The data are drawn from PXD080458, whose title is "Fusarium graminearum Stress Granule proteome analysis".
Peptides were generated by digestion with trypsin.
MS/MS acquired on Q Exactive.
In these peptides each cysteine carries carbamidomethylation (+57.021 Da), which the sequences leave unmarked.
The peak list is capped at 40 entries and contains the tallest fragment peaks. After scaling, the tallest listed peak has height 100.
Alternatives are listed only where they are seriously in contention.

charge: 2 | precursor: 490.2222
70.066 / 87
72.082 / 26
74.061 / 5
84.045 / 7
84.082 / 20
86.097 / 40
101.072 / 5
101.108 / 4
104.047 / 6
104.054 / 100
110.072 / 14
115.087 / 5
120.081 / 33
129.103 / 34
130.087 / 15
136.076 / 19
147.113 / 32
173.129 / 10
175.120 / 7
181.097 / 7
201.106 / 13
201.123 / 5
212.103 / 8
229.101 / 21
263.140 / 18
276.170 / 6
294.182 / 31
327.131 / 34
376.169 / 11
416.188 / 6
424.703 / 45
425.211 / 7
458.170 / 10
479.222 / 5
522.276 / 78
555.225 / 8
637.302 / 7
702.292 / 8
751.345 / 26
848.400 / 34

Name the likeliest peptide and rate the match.
MPNDPMFK
Estimated probability: 0.99

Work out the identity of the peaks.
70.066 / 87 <immonium P>
72.082 / 26 <?>
74.061 / 5 <?>
84.045 / 7 <?>
84.082 / 20 <immonium K-NH3>
86.097 / 40 <?>
101.072 / 5 <?>
101.108 / 4 <immonium K>
104.047 / 6 <?>
104.054 / 100 <immonium M>
110.072 / 14 <?>
115.087 / 5 <?>
120.081 / 33 <immonium F>
129.103 / 34 <y1-H2O>
130.087 / 15 <y1-NH3>
136.076 / 19 <?>
147.113 / 32 <y1>
173.129 / 10 <?>
175.120 / 7 <?>
181.097 / 7 <?>
201.106 / 13 <a2>
201.123 / 5 <?>
212.103 / 8 <int PN>
229.101 / 21 <b2>
263.140 / 18 <?>
276.170 / 6 <y2-H2O>
294.182 / 31 <y2>
327.131 / 34 <int PND>
376.169 / 11 <int PMF>
416.188 / 6 <y7-NH3++>
424.703 / 45 <y7++>
425.211 / 7 <?>
458.170 / 10 <b4>
479.222 / 5 <?>
522.276 / 78 <y4>
555.225 / 8 <b5>
637.302 / 7 <y5>
702.292 / 8 <int PNDPMF>
751.345 / 26 <y6>
848.400 / 34 <y7>